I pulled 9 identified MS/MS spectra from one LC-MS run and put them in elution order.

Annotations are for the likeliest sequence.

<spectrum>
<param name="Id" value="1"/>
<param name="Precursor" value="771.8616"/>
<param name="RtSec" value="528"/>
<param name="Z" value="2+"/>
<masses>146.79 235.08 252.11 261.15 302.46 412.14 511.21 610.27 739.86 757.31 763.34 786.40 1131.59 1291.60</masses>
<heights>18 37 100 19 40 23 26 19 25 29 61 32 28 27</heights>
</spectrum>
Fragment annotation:
* 261.15 = y2+
* 786.40 = y7+
* 1131.59 = y10+
* 1291.60 = y11+
* 252.11 = b2+
* 412.14 = b3+
* 511.21 = b4+
* 610.27 = b5+
* 757.31 = b6+
* 235.08 = b2-NH3+
* 739.86 = p-CH4SO++
* 763.34 = p-NH3++
Proposed peptide: NHC(cam)VVM(ox)PDANKNK
Chance of being right: 0.99
Monoisotopic mass: 1541.7079 Da; Bonds covered: 6 of 12; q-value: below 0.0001

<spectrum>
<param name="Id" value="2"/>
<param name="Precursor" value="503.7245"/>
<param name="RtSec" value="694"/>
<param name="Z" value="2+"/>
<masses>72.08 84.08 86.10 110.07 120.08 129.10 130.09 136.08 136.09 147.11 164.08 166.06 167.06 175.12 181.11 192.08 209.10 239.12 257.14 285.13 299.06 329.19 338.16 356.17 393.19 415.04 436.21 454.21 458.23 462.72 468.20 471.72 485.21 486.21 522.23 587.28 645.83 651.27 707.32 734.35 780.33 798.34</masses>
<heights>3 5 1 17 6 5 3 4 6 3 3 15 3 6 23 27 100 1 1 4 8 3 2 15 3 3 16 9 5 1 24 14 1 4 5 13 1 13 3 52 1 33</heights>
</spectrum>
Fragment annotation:
* 175.12 = y1+
* 393.19 = y3+
* 522.23 = y4+
* 651.27 = y5+
* 798.34 = y6+
* 468.20 = y7++
* 209.10 = b2+
* 356.17 = b3+
* 485.21 = b4+
* 329.19 = y3-CH4SO+
* 458.23 = y4-CH4SO+
* 587.28 = y5-CH4SO+
* 734.35 = y6-CH4SO+
* 780.33 = y6-H2O+
* 436.21 = y7-CH4SO++
* 338.16 = b3-H2O+
* 181.11 = a2+
* 471.72 = p-CH4SO++
* 257.14 = int(HF-CO)
* 285.13 = int(HF)
* 110.07 = imm(H)
* 120.08 = imm(F)
Proposed peptide: AHFEEAM(ox)R
Chance of being right: 0.99
Monoisotopic mass: 1005.4338 Da; Bonds covered: 6 of 7; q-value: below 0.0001; Source protein: vesicle-fusing ATPase (A0A7M7G6V3); Species: Nasonia vitripennis

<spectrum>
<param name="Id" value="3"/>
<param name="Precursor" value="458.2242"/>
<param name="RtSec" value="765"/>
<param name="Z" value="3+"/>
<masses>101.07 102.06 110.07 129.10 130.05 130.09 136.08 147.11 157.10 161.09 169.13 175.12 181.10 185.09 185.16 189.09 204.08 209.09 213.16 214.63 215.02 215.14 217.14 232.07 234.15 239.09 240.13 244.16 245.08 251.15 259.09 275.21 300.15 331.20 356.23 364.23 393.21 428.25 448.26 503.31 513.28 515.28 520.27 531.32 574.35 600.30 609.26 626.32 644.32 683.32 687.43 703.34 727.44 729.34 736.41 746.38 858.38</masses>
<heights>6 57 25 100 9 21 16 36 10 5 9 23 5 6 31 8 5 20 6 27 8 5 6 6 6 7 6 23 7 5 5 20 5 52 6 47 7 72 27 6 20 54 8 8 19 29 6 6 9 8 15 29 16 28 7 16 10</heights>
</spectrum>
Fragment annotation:
* 147.11 = y1+
* 234.15 = y2+
* 331.20 = y3+
* 428.25 = y4+
* 214.63 = y4++
* 515.28 = y5+
* 644.32 = y6+
* 356.23 = b3+
* 600.30 = b5+
* 729.34 = b6+
* 858.38 = b7+
* 129.10 = y1-H2O+
* 130.09 = y1-NH3+
* 157.10 = y3-H2O++
* 626.32 = y6-H2O+
* 102.06 = imm(E)
Proposed peptide: KLNEDEESPPSK
Chance of being right: 0.99
Monoisotopic mass: 1371.6518 Da; Bonds covered: 8 of 11; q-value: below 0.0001; Source protein: mRNA cap guanine-N(7) methyltransferase (100118581, A0A7M7G3C9); Species: Nasonia vitripennis

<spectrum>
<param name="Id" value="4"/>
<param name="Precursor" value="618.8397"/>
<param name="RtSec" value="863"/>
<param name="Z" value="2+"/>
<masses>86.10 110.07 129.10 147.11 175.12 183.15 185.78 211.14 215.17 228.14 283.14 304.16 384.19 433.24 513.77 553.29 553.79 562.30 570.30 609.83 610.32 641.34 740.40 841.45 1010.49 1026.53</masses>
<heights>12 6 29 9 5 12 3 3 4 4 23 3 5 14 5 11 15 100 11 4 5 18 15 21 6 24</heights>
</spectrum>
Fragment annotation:
* 147.11 = y1+
* 433.24 = y4+
* 570.30 = y5+
* 641.34 = y6+
* 740.40 = y7+
* 841.45 = y8+
* 1026.53 = y10+
* 513.77 = y10++
* 562.30 = y11++
* 211.14 = b2+
* 129.10 = y1-H2O+
* 553.29 = y11-H2O++
* 553.79 = y11-NH3++
* 183.15 = a2+
* 609.83 = p-H2O++
* 610.32 = p-NH3++
* 283.14 = int(PGQ)
* 384.19 = int(PGQT)
* 86.10 = imm(L/I)
* 110.07 = imm(H)
Proposed peptide: IPGQTVAHANTK
Chance of being right: 0.99
Monoisotopic mass: 1235.6622 Da; Bonds covered: 8 of 11; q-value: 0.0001; Source protein: Dihydropyrimidine dehydrogenase [NADP(+)] (100121034, A0A7M7G545); Species: Nasonia vitripennis

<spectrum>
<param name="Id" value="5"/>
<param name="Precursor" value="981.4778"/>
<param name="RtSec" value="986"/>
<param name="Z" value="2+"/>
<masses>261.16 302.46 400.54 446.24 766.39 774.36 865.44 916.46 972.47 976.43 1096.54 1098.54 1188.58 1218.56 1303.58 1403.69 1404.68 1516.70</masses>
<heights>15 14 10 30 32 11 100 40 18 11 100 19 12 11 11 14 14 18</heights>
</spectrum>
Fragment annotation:
* 261.16 = y2+
* 446.24 = y4+
* 774.36 = y7+
* 976.43 = y9+
* 1218.56 = y11+
* 1403.69 = y13+
* 766.39 = y14++
* 1188.58 = b11+
* 1303.58 = b12+
* 1516.70 = b14+
* 972.47 = p-H2O++
Proposed peptide: SVEDKGKLESDDNVGQNK
Chance of being right: 0.90
Monoisotopic mass: 1960.9338 Da; Bonds covered: 8 of 17; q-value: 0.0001; Source protein: Uncharacterized protein (A0A7M7Q3P4); Species: Nasonia vitripennis

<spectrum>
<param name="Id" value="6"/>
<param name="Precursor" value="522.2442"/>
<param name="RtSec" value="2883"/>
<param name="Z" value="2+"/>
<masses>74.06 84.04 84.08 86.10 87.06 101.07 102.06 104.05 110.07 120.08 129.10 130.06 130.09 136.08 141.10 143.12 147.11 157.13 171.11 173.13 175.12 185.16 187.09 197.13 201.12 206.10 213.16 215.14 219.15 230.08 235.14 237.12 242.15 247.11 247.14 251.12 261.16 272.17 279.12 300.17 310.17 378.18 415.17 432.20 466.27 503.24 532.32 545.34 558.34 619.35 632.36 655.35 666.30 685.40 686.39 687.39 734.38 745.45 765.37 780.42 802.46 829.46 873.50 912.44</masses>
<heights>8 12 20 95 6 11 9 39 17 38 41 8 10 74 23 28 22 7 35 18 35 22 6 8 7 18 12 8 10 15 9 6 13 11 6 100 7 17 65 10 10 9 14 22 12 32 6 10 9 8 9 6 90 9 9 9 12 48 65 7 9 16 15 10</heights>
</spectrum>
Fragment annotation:
* 175.12 = y1+
* 432.20 = y3+
* 503.24 = y4+
* 666.30 = y5+
* 765.37 = y6+
* 912.44 = y7+
* 279.12 = b2+
* 378.18 = b3+
* 415.17 = y3-NH3+
* 251.12 = a2+
* 219.15 = int(FV-CO)
* 247.14 = int(FV)
* 104.05 = imm(M)
* 120.08 = imm(F)
* 136.08 = imm(Y)
Proposed peptide: MFVYAPC(cam)R
Chance of being right: 0.99
Monoisotopic mass: 1042.4728 Da; Bonds covered: 6 of 7; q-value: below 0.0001; Source protein: 1,4-alpha-glucan branching enzyme (100118463, A0A7M7H6I2); Species: Nasonia vitripennis
Likely also present: VAAGLAELATK, charge 2, m/z 522.31; its peaks: y1+ 147.11, b2+ 171.11, b3+ 242.15, y6+ 632.36, y8+ 802.46, y9+ 873.50

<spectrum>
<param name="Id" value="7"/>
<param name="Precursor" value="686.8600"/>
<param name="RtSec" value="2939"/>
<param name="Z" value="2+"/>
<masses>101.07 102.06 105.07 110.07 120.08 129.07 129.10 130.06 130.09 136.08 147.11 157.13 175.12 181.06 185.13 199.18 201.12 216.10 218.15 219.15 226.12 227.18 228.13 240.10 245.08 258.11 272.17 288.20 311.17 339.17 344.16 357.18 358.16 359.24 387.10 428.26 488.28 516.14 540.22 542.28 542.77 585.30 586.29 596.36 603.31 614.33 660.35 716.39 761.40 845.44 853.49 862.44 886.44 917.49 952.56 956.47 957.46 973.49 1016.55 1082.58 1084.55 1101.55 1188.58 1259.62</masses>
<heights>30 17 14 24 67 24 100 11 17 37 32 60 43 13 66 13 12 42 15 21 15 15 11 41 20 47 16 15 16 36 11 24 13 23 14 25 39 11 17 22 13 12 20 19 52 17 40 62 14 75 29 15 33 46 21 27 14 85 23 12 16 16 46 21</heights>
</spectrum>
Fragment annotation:
* 175.12 = y1+
* 288.20 = y2+
* 359.24 = y3+
* 488.28 = y4+
* 603.31 = y5+
* 716.39 = y6+
* 845.44 = y7+
* 973.49 = y8+
* 1101.55 = y9+
* 1188.58 = y10+
* 1259.62 = y11+
* 185.13 = b2+
* 585.30 = y5-H2O+
* 586.29 = y5-NH3+
* 956.47 = y8-NH3+
* 157.13 = a2+
* 344.16 = int(SQQ)
* 358.16 = int(ELD)
* 101.07 = imm(Q)
* 102.06 = imm(E)
Proposed peptide: IASQQELDEALR
Chance of being right: 0.99
Monoisotopic mass: 1371.6994 Da; Bonds covered: 11 of 11; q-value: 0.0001
Likely also present: EQVVGSLPQM(ox)IR, charge 2, m/z 686.87; its peaks: b2+ 258.11, b3+ 357.18, y5+ 660.35, y8+ 917.49, y9+ 1016.55

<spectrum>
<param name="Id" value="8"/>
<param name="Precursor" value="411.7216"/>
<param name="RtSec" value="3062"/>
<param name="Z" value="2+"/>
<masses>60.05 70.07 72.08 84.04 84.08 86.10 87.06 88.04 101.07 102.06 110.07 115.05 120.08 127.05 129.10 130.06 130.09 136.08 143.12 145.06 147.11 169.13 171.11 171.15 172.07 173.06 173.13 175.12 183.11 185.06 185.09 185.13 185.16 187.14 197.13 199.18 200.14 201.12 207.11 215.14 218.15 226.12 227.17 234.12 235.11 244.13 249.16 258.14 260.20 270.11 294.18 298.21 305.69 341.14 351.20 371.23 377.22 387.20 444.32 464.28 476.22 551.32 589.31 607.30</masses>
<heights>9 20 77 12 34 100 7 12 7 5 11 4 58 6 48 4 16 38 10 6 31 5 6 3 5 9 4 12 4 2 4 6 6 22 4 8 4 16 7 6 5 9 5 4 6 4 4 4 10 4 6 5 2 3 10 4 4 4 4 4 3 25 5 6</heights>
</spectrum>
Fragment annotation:
* 147.11 = y1+
* 294.18 = y2+
* 351.20 = y3+
* 464.28 = y4+
* 551.32 = y5+
* 173.06 = b2+
* 129.10 = y1-H2O+
* 130.09 = y1-NH3+
* 341.14 = b4-H2O+
* 88.04 = a1+
* 145.06 = a2+
* 244.13 = a3+
* 143.12 = int(LG-CO)
* 171.11 = int(LG)
* 173.13 = int(SL-CO)
* 183.11 = int(SL-H2O)
* 201.12 = int(SL)
* 258.14 = int(SLG)
* 60.05 = imm(S)
* 72.08 = imm(V)
* 84.08 = imm(K-NH3)
* 86.10 = imm(L/I)
* 120.08 = imm(F)
Proposed peptide: DGVSLGFK
Chance of being right: 0.99
Monoisotopic mass: 821.4283 Da; Bonds covered: 6 of 7; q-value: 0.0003; Source protein: Peptidyl-prolyl cis-trans isomerase (100119486, A0A7M7J2R2); Species: Nasonia vitripennis

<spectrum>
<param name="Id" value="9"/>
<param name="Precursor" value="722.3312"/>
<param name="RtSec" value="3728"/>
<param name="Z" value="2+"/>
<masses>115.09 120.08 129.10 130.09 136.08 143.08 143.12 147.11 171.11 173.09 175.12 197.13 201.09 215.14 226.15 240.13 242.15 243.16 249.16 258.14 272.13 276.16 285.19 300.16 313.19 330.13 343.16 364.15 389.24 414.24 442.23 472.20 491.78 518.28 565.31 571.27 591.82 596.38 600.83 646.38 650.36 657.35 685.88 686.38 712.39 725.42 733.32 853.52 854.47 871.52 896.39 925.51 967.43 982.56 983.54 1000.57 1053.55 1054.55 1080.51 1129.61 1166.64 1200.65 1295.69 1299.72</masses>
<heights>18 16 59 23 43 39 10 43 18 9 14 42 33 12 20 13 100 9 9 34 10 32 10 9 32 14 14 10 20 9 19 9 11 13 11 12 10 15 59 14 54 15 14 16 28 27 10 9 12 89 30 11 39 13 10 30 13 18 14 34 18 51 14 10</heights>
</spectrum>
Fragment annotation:
* 175.12 = y1+
* 733.32 = y5+
* 896.39 = y6+
* 967.43 = y7+
* 1080.51 = y8+
* 201.09 = b2+
* 364.15 = b3+
* 173.09 = a2+
* 136.08 = imm(Y)
Proposed peptide: EAYLAYNEWER
Chance of being right: 0.90
Monoisotopic mass: 1442.6466 Da; Bonds covered: 6 of 10; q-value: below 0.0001; Source protein: Membrane metallo-endopeptidase-like 1 (A0A7M7H6E2); Species: Nasonia vitripennis

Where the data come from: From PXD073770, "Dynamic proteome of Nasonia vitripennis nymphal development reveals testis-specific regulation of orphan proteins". This one is from Nasonia vitripennis. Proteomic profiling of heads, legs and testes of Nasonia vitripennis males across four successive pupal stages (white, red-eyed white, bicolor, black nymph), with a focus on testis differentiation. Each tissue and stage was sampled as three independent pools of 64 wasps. Digested with trypsin. The peptides were measured on Q Exactive HF.